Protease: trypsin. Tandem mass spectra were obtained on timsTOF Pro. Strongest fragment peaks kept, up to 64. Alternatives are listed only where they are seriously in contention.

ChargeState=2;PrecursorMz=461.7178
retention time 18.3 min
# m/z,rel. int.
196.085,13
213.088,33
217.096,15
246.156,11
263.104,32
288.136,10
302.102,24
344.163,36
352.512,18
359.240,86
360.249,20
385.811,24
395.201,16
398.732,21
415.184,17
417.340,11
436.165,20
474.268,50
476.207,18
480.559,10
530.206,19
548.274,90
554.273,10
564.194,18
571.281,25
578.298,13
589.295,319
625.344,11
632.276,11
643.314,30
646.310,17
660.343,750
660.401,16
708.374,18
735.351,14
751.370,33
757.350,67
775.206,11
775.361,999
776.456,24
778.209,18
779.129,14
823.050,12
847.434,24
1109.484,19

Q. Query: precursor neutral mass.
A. Neutral mass: 921.421 Da; formula: (m/z − 1.00728) × 2.

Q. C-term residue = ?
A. Arginine, i.e. R.

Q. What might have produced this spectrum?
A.
* FDADDLAR (0.99)

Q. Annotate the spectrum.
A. 246.156 (y2+); 359.240 (y3+); 474.268 (y4+); 589.295 (y5+); 775.361 (y7+); 263.104 (b2+); 564.194 (b5+); 571.281 (y5-H2O+); 643.314 (y6-NH3+); 757.350 (y7-H2O+); 415.184 (ADDL internal)